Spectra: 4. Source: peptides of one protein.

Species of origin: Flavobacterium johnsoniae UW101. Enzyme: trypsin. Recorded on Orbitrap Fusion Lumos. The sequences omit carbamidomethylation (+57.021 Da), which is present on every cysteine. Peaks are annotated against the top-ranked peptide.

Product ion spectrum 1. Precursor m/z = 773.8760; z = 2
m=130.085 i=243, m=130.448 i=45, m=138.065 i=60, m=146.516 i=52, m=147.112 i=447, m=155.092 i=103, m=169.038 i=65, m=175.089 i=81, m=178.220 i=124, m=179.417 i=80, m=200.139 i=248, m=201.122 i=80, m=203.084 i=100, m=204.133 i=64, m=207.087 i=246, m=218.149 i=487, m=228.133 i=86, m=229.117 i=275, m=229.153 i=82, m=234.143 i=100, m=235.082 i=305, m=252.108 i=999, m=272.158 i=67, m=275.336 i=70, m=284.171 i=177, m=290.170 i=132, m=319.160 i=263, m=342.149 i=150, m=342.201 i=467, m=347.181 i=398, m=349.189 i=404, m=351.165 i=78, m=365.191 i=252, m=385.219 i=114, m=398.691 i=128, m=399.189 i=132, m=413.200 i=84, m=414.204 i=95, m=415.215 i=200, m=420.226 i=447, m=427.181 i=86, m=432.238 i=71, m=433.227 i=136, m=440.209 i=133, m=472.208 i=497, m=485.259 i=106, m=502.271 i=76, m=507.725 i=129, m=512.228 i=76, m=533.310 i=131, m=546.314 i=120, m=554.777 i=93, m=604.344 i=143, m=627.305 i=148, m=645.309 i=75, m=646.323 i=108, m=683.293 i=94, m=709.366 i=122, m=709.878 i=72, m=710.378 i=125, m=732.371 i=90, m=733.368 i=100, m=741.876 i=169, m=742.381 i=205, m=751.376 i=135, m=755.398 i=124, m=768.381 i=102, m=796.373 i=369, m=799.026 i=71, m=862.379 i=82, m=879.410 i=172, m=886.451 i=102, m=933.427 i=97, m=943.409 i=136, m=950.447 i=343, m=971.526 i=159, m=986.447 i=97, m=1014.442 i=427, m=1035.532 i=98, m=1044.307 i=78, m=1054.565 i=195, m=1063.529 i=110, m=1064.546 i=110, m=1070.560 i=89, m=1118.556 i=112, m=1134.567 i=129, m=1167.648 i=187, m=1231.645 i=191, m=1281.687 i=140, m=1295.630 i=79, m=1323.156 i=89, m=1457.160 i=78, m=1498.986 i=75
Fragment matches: y1-NH3 = 130.085, y1 = 147.112, int(AM-CO) = 175.089, y2-H2O = 200.139, y2-NH3 = 201.122, int(AM) = 203.084, y2 = 218.149, int(NL) = 228.133, b2-NH3 = 235.082, b2 = 252.108, b3-H2O = 347.181, y3 = 349.189, b3 = 365.191, b7++ = 398.691, b7++ isotope = 399.189, y4 = 420.226, b8++ = 472.208, b9++ = 507.725, b4 = 512.228, y5 = 533.310, y6 = 604.344, b6 = 683.293, b7-CH4SO = 732.371, parent-CH4SO++ = 741.876, parent-CH4SO++ isotope = 742.381, y7 = 751.376, a7 = 768.381, b7 = 796.373, b8-CH4SO = 879.410, b8 = 943.409, b9-CH4SO = 950.447, y10-CH4SO = 971.526, a9 = 986.447, b9 = 1014.442, y10 = 1035.532, b10-CH4SO = 1063.529, b11-CH4SO = 1134.567, y12-CH4SO = 1231.645, y12 = 1295.630
Candidates, best first:
- HNLM(+15.99)NGLM(+15.99)AIAMAK - confident, 99%

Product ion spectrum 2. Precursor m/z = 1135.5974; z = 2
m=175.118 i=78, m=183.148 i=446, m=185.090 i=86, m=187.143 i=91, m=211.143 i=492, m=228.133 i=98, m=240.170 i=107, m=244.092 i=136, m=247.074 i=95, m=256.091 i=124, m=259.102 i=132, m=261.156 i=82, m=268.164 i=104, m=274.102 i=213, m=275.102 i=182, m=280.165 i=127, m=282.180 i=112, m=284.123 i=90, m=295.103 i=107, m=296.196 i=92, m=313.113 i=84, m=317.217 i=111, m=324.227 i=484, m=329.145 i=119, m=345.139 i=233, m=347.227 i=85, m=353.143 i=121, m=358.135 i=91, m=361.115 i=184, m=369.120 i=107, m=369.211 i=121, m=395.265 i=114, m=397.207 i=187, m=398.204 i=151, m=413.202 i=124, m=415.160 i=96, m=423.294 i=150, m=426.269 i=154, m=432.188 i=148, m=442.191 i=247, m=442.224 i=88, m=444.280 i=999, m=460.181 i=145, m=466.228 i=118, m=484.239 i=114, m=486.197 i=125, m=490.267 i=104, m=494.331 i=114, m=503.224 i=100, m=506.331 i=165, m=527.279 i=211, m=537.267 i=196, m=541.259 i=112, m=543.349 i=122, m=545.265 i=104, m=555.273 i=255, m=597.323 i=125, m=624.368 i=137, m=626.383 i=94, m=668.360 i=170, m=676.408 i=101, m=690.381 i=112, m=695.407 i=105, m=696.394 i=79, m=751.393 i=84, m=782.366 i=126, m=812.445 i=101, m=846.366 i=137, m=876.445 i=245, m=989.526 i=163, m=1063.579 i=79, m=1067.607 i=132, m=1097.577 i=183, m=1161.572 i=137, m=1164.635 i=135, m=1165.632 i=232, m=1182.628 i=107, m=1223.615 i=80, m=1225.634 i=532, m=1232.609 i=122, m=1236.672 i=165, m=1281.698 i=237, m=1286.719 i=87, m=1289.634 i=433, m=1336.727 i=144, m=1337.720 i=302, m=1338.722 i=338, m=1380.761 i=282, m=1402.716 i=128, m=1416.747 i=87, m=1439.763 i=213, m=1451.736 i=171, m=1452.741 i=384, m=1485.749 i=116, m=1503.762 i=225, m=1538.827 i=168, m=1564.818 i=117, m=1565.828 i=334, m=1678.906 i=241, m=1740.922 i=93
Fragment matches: int(AGD) = 244.092, b3-H2O = 256.091, b3 = 274.102, int(API) = 282.180, int(DAP) = 284.123, int(PII) = 324.227, b4 = 345.139, y3 = 347.227, int(APII) = 395.265, int(DAPI) = 397.207, int(PIIV) = 423.294, y4-H2O = 426.269, b5 = 442.191, y4 = 444.280, a6 = 527.279, b6-H2O = 537.267, y5 = 543.349, b6 = 555.273, y6-CH4SO = 626.383, b7 = 668.360, y6 = 690.381, y8-CH4SO = 812.445, y8 = 876.445, y9 = 989.526, y11-CH4SO = 1097.577, y11 = 1161.572, y13-CH4SO = 1225.634, y12 = 1232.609, y13 = 1289.634, y14-CH4SO = 1338.722, y14 = 1402.716, y15-CH4SO = 1439.763, y15-H2O = 1485.749, y15 = 1503.762, y16-CH4SO = 1538.827
Candidates, best first:
- ASDAPIIVTIGAGDIGEM(+15.99)VPSIK - confident, 99%

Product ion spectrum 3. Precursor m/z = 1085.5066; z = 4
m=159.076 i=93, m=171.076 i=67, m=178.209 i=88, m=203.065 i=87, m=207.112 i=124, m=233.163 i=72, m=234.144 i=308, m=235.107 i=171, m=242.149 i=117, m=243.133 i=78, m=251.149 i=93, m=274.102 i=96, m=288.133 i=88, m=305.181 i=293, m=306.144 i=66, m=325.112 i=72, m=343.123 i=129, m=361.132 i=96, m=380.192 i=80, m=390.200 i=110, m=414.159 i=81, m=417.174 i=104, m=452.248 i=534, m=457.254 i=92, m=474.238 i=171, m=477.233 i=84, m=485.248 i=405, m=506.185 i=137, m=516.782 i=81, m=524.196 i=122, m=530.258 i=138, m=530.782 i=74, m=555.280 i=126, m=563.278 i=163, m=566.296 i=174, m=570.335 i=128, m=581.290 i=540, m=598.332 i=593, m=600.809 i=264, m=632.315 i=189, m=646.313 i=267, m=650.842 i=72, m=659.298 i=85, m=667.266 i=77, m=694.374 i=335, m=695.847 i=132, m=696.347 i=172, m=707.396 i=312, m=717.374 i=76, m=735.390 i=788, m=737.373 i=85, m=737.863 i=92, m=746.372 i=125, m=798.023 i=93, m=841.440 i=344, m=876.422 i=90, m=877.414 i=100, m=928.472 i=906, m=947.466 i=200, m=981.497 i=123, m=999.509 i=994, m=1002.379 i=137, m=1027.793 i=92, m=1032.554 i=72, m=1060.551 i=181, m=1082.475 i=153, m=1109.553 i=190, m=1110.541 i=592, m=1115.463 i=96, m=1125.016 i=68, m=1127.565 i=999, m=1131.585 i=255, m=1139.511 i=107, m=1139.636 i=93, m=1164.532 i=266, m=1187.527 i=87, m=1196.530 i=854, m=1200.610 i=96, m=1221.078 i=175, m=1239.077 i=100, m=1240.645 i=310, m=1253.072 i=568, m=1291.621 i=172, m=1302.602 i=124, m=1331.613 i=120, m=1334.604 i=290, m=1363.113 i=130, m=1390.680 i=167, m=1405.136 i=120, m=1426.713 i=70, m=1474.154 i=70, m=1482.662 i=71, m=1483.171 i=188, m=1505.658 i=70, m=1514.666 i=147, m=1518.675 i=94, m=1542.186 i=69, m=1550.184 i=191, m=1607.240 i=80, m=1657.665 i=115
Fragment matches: int(GT) = 159.076, int(SD) = 203.065, a2 = 207.112, y2 = 234.144, b2 = 235.107, int(IQ) = 242.149, int(IE) = 243.133, int(LH) = 251.149, int(SDA) = 274.102, int(ASF-H2O) = 288.133, y3 = 305.181, int(ASF) = 306.144, int(GTSD) = 361.132, int(FIE) = 390.200, y4 = 452.248, a4 = 457.254, b8++ = 474.238, int(SFIE) = 477.233, b4 = 485.248, b9++ = 530.782, y10-H2O++ = 555.280, y5-H2O = 563.278, b10++ = 566.296, a5 = 570.335, y5 = 581.290, b5 = 598.332, b11++ = 646.313, y6 = 694.374, b12++ = 695.847, b12++ isotope = 696.347, a6 = 707.396, b6-H2O = 717.374, b6 = 735.390, b13++ = 746.372, b21+++ = 798.023, y7 = 841.440, y8 = 928.472, b8 = 947.466, y9-H2O = 981.497, y9 = 999.509, a9 = 1032.554, b9 = 1060.551, b19++ = 1082.475, y10-H2O = 1109.553, y10-NH3 = 1110.541, y10 = 1127.565, b10 = 1131.585, b21-H2O++ = 1187.527, b21++ = 1196.530, y11 = 1240.645, b22++ = 1253.072, b11 = 1291.621, b23++ = 1334.604, b24++ = 1363.113, b12 = 1390.680, y13 = 1426.713, b27-H2O++ = 1505.658, b27++ = 1514.666, b28++ = 1550.184
Candidates, best first:
- SFLHLHPDIACVTSM(+15.99)DADHLDIYGTSDAIQASFIEFASK - confident, 99%

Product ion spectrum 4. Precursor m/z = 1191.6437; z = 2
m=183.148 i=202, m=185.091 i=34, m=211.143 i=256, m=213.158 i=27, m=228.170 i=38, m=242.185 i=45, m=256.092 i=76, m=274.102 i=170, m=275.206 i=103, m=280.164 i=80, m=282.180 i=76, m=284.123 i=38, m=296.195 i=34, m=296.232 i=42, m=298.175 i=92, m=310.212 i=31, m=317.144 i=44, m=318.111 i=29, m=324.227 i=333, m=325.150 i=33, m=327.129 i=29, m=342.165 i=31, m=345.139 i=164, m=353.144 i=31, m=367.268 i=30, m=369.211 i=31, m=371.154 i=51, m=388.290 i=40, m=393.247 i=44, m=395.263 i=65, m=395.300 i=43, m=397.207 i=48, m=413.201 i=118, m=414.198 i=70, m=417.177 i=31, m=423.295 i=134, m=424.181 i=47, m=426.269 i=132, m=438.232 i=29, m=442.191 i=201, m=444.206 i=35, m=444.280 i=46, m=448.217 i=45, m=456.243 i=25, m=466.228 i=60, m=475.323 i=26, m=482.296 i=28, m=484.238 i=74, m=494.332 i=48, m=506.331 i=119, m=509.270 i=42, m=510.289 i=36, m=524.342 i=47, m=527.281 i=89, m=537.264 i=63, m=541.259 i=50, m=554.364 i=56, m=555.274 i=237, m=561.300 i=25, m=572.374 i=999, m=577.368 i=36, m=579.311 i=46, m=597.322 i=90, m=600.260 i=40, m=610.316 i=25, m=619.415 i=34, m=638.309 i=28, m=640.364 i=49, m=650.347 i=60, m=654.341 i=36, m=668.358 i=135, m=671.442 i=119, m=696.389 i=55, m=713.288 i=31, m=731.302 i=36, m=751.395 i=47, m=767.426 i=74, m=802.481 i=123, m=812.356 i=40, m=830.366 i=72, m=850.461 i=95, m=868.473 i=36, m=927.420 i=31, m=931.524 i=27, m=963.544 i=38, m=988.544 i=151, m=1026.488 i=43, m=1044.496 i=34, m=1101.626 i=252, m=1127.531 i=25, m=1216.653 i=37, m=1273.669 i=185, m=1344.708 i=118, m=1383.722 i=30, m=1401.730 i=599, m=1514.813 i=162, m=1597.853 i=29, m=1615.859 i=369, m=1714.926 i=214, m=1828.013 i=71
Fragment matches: int(PI-CO) = 183.148, int(PS) = 185.091, int(PI) = 211.143, int(IV) = 213.158, int(IK) = 242.185, b3-H2O = 256.092, b3 = 274.102, y2 = 275.206, int(PSI-H2O) = 280.164, int(API) = 282.180, int(DAP) = 284.123, int(PSI) = 298.175, a4 = 317.144, int(GEM) = 318.111, int(PII) = 324.227, b4-H2O = 327.129, b4 = 345.139, int(SDAP) = 371.154, y3 = 388.290, int(APII) = 395.263, int(DAPI) = 397.207, a5 = 414.198, int(GEMV) = 417.177, int(PIIV) = 423.295, b5-H2O = 424.181, int(PSIK) = 426.269, b5 = 442.191, y4 = 475.323, int(PIIVT) = 524.342, a6 = 527.281, b6-H2O = 537.264, y5-H2O = 554.364, b6 = 555.274, y5 = 572.374, a7 = 640.364, b7-H2O = 650.347, b7 = 668.358, y6 = 671.442, b8 = 767.426, y7 = 802.481, b9-H2O = 850.461, b9 = 868.473, y8 = 931.524, b10-H2O = 963.544, y9 = 988.544, y10 = 1101.626, y11 = 1216.653, y12 = 1273.669, y13 = 1344.708, y14-H2O = 1383.722, y14 = 1401.730, y15 = 1514.813, y16-H2O = 1597.853, y16 = 1615.859, y17 = 1714.926, y18 = 1828.013
Candidates, best first:
- ASDAPIIVTIGAGDIGEMVPSIKK - confident, 99%

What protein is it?
UDP-N-acetylmuramate--L-alanine ligase (murC, A5FIY4).

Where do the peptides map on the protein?
SFLHLHPDIACVTSMDADHLDIYGTSDAIQASFIEFASK (173-211), HNLMNGLMAIAMAK (273-286), ASDAPIIVTIGAGDIGEMVPSIK (420-442), ASDAPIIVTIGAGDIGEMVPSIKK (420-443).

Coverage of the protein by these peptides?
77 of its 449 residues (17%).